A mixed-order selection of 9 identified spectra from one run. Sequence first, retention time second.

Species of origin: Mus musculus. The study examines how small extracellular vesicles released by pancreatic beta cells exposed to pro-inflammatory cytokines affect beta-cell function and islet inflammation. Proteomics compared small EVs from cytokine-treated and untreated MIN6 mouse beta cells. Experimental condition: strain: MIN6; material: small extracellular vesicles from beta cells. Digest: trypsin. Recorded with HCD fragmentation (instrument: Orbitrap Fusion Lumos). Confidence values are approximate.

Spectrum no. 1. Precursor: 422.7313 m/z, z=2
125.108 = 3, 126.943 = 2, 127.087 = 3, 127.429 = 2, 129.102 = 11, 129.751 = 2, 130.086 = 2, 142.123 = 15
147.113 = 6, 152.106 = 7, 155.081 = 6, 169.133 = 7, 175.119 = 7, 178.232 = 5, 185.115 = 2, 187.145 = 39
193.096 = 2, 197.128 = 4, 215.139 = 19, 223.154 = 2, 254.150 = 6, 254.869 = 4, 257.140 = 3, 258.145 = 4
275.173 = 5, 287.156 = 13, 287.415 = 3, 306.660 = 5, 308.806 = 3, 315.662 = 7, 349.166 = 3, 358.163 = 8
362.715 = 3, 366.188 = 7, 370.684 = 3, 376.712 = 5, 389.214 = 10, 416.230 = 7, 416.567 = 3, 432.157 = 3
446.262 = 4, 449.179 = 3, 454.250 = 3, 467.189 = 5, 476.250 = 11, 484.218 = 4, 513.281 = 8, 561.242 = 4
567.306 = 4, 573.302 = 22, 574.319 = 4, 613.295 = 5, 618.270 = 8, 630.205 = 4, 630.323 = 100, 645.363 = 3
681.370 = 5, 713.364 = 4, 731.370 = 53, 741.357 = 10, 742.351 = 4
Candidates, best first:
1. LTGPSNQK	98%
Annotated peaks: 147.113 [y1] | 275.173 [y2] | 389.214 [y3] | 476.250 [y4] | 573.302 [y5] | 287.156 [y5²⁺] | 630.323 [y6] | 315.662 [y6²⁺] | 731.370 [y7] | 366.188 [y7²⁺] | 215.139 [b2] | 129.102 [y1-H2O] | 130.086 [y1-NH3] | 258.145 [y2-NH3] | 613.295 [y6-NH3] | 306.660 [y6-H2O²⁺] | 713.364 [y7-H2O] | 197.128 [b2-H2O] | 254.150 [b3-H2O] | 187.145 [a2] | 127.087 [int. GP-CO] | 155.081 [int. GP]
Retention time: 16.8 min

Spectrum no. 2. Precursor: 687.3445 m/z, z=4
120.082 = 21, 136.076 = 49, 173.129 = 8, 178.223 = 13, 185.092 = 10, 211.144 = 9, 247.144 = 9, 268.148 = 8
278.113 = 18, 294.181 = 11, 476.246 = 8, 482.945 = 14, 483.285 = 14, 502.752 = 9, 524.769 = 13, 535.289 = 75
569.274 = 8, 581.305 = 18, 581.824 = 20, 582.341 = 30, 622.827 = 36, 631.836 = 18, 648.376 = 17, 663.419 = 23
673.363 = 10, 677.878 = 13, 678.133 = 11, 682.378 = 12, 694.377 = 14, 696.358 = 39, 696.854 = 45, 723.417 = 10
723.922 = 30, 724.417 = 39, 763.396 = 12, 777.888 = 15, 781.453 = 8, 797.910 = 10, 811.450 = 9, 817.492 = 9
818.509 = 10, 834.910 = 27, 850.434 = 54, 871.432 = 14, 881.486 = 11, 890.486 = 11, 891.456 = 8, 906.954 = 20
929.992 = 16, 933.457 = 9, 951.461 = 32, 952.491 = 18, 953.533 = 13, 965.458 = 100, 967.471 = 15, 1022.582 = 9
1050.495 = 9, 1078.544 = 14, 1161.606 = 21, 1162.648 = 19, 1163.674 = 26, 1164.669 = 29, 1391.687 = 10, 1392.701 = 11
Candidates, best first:
1. YLHAHLDTPLTEYNIDSDLPGSFK	99%
Annotated peaks: 294.181 [y2] | 535.289 [y5] | 268.148 [y5²⁺] | 648.376 [y6] | 763.396 [y7] | 965.458 [y9] | 1078.544 [y10] | 850.434 [b7] | 951.461 [b8] | 476.246 [b8²⁺] | 524.769 [b9²⁺] | 1161.606 [b10] | 581.305 [b10²⁺] | 631.836 [b11²⁺] | 1391.687 [b12] | 696.358 [b12²⁺] | 777.888 [b13²⁺] | 834.910 [b14²⁺] | 891.456 [b15²⁺] | 933.457 [b8-H2O] | 622.827 [b11-H2O²⁺] | 211.144 [int. PL] | 278.113 [int. YN] | 120.082 [imm F] | 136.076 [imm Y] | 696.854 [b12²⁺ iso1] | 1392.701 [b12 iso1]
Retention time: 79.4 min

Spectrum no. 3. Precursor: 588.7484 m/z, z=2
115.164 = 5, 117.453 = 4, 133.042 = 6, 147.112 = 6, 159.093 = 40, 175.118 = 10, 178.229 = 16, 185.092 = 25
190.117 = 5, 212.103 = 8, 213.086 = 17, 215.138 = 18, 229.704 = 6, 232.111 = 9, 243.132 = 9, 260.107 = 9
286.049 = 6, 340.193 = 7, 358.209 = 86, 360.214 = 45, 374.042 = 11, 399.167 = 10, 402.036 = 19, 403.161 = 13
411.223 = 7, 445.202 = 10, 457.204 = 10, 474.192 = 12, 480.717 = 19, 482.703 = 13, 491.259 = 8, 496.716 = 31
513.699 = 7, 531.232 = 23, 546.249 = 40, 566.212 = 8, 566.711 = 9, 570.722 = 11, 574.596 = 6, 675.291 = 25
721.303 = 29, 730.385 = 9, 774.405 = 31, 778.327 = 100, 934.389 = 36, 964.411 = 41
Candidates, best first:
1. DPWGGC[Carbamidomethyl]SNQR	99%
Annotated peaks: 175.118 [y1] | 721.303 [y6] | 778.327 [y7] | 964.411 [y8] | 482.703 [y8²⁺] | 531.232 [y9²⁺] | 213.086 [b2] | 399.167 [b3] | 474.192 [y8-NH3²⁺] | 185.092 [a2] | 133.042 [imm C(cam)] | 159.093 [imm W]
Likely also present: LEC[Carbamidomethyl]VEPNC[Carbamidomethyl]R, 2+, precursor 588.76. Ions: 243.132 [b2] | 403.161 [b3] | 546.249 [y4] | 675.291 [y5] | 934.389 [y7]
Retention time: 29.6 min

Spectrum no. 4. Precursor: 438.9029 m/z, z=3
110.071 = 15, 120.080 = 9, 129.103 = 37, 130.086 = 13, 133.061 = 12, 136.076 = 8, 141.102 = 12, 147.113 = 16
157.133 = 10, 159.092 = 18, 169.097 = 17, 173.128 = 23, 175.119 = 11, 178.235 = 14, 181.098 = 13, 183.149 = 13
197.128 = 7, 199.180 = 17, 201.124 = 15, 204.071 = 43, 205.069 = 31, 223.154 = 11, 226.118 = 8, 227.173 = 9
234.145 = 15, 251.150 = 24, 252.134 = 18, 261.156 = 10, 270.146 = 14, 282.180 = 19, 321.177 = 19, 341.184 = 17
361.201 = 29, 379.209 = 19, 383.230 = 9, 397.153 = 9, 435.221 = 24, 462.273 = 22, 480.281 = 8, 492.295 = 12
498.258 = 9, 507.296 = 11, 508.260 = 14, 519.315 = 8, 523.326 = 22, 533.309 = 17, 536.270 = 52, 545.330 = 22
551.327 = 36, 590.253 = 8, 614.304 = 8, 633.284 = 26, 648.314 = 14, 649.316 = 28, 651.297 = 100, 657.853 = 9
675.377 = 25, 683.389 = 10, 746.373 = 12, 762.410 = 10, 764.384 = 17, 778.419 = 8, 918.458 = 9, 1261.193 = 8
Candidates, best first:
1. APIPTALDTNSSK	99%
Annotated peaks: 147.113 [y1] | 234.145 [y2] | 321.177 [y3] | 435.221 [y4] | 536.270 [y5] | 651.297 [y6] | 764.384 [y7] | 169.097 [b2] | 282.180 [b3] | 480.281 [b5] | 551.327 [b6] | 129.103 [y1-H2O] | 130.086 [y1-NH3] | 633.284 [y6-H2O] | 746.373 [y7-H2O] | 918.458 [y9-H2O] | 508.260 [y10-H2O²⁺] | 462.273 [b5-H2O] | 533.309 [b6-H2O] | 141.102 [a2] | 523.326 [a6] | 657.853 [p²⁺] | 252.134 [int. PTA-H2O] | 270.146 [int. PTA] | 383.230 [int. IPTA] | 498.258 [int. PTALD]
Retention time: 46.0 min

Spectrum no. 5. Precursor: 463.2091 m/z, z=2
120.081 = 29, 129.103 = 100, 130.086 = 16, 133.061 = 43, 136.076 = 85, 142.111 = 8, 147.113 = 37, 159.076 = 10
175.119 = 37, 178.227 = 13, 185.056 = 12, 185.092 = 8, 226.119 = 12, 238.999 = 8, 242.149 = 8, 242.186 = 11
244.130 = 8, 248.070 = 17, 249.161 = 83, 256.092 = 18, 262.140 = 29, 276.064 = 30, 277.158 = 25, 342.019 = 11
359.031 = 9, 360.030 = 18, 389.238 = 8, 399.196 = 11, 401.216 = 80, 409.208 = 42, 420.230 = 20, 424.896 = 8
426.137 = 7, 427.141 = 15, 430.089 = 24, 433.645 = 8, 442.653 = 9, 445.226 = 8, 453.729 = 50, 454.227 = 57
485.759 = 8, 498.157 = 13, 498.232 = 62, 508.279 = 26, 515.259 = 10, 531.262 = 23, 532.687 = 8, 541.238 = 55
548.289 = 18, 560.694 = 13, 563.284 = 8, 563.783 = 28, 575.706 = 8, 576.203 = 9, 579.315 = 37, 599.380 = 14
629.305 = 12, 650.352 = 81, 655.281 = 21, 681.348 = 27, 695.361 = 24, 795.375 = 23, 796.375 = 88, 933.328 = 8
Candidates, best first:
1. DC[Carbamidomethyl]AAVFDK	99%
Annotated peaks: 147.113 [y1] | 262.140 [y2] | 409.208 [y3] | 508.279 [y4] | 579.315 [y5] | 650.352 [y6] | 276.064 [b2] | 129.103 [y1-H2O] | 130.086 [y1-NH3] | 244.130 [y2-H2O] | 248.070 [a2] | 242.149 [int. AAV] | 120.081 [imm F]
Retention time: 35.4 min

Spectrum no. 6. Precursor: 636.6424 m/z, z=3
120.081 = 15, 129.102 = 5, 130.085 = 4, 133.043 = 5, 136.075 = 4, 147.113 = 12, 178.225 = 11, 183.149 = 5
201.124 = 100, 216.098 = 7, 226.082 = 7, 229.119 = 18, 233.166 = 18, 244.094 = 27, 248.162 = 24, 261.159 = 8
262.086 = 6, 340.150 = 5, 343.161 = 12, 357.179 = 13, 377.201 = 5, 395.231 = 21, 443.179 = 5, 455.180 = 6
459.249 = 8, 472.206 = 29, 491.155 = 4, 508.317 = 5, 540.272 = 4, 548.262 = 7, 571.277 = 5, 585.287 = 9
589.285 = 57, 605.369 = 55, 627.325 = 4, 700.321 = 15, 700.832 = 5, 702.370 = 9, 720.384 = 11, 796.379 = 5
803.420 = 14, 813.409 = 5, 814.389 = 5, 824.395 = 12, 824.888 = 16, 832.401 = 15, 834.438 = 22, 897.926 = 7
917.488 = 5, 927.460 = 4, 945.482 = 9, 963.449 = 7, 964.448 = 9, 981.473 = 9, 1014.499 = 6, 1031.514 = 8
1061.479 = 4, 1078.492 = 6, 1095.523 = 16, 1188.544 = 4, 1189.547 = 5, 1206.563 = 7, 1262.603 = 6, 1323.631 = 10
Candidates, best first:
1. DINEIDINM[Oxidation]NDPLFTK	99%
Annotated peaks: 147.113 [y1] | 248.162 [y2] | 395.231 [y3] | 508.317 [y4] | 605.369 [y5] | 720.384 [y6] | 834.438 [y7] | 981.473 [y8] | 1095.523 [y9] | 548.262 [y9²⁺] | 1323.631 [y11] | 229.119 [b2] | 343.161 [b3] | 472.206 [b4] | 585.287 [b5] | 700.321 [b6] | 813.409 [b7] | 927.460 [b8] | 129.102 [y1-H2O] | 130.085 [y1-NH3] | 963.449 [y8-H2O] | 964.448 [y8-NH3] | 1031.514 [y9-CH4SO] | 1078.492 [y9-NH3] | 455.180 [b4-NH3] | 796.379 [b7-NH3] | 201.124 [a2] | 216.098 [int. NE-CO] | 226.082 [int. NE-H2O] | 233.166 [int. LF-CO] | 244.094 [int. NE] | 261.159 [int. LF] | 262.086 [int. NM[Oxidation]] | 357.179 [int. INE] | 491.155 [int. NM[Oxidation]ND] | 120.081 [imm F]
Retention time: 76.1 min

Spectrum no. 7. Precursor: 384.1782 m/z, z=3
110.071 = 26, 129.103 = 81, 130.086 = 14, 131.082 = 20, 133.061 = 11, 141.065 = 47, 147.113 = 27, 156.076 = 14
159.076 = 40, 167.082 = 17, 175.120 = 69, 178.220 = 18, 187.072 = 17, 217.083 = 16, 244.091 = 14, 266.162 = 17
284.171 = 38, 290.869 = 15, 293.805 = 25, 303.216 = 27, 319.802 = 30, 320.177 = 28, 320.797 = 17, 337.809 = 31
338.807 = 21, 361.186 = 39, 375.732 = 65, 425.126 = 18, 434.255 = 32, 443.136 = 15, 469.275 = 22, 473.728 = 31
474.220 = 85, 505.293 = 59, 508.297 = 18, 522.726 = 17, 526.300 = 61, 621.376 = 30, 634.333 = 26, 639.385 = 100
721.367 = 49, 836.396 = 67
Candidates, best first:
1. ADQDSEAMKR	99%
Annotated peaks: 175.120 [y1] | 303.216 [y2] | 434.255 [y3] | 505.293 [y4] | 634.333 [y5] | 721.367 [y6] | 361.186 [y6²⁺] | 836.396 [y7] | 187.072 [b2] | 473.728 [y8-H2O²⁺] | 474.220 [y8-NH3²⁺] | 159.076 [a2]
Retention time: 15.5 min

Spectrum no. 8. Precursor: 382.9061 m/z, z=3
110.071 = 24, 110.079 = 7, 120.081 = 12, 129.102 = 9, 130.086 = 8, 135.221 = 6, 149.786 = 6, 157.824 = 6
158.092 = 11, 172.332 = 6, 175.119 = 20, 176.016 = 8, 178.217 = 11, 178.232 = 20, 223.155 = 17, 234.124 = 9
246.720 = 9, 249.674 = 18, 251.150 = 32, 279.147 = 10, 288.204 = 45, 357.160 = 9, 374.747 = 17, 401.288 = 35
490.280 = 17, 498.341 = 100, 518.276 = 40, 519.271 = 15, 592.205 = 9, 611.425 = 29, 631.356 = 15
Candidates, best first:
1. EGVLHIPIIR	99%
Annotated peaks: 175.119 [y1] | 288.204 [y2] | 401.288 [y3] | 498.341 [y4] | 249.674 [y4²⁺] | 611.425 [y5] | 374.747 [y6²⁺] | 158.092 [y1-NH3] | 518.276 [b5-H2O] | 631.356 [b6-H2O] | 223.155 [int. LH-CO] | 251.150 [int. LH] | 110.071 [imm H]
Retention time: 71.4 min

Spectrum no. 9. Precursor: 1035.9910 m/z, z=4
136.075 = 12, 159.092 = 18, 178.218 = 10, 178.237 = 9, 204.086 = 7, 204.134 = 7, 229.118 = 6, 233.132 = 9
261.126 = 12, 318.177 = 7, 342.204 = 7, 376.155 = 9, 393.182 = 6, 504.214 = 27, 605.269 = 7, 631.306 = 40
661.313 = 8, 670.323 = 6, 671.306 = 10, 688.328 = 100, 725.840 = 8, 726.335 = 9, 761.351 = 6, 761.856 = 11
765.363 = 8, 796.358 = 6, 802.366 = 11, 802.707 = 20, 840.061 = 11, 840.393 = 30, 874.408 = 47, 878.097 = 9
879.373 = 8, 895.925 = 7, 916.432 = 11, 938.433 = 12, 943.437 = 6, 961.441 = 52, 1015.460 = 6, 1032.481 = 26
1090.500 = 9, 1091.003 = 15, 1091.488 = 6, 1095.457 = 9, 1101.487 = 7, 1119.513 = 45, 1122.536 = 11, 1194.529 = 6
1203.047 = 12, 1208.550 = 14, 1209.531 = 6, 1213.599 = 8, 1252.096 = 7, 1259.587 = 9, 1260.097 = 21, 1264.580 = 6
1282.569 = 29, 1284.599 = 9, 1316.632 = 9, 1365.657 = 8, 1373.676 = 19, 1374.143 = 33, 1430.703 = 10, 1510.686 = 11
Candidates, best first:
1. M[Oxidation]LDQPFMTDIIEASSISHM[Oxidation]PQLIDIYSASWGPTDNGK	99%
Annotated peaks: 204.134 [y2] | 318.177 [y3] | 631.306 [y6] | 688.328 [y7] | 874.408 [y8] | 961.441 [y9] | 1032.481 [y10] | 1119.513 [y11] | 1282.569 [y12] | 1510.686 [y14] | 261.126 [b2] | 376.155 [b3] | 504.214 [b4] | 879.373 [b7] | 1095.457 [b9] | 1208.550 [b10] | 1090.500 [b19²⁺] | 1203.047 [b21²⁺] | 1259.587 [b22²⁺] | 670.323 [y7-H2O] | 671.306 [y7-NH3] | 943.437 [y9-H2O] | 1015.460 [y10-NH3] | 1101.487 [y11-H2O] | 1264.580 [y12-H2O] | 916.432 [b8-CH4SO] | 1194.529 [b21-NH3²⁺] | 233.132 [a2] | 229.118 [int. LD] | 342.204 [int. DII] | 136.075 [imm Y] | 159.092 [imm W] | 1091.003 [b19²⁺ iso1] | 1260.097 [b22²⁺ iso1]
Retention time: 95.8 min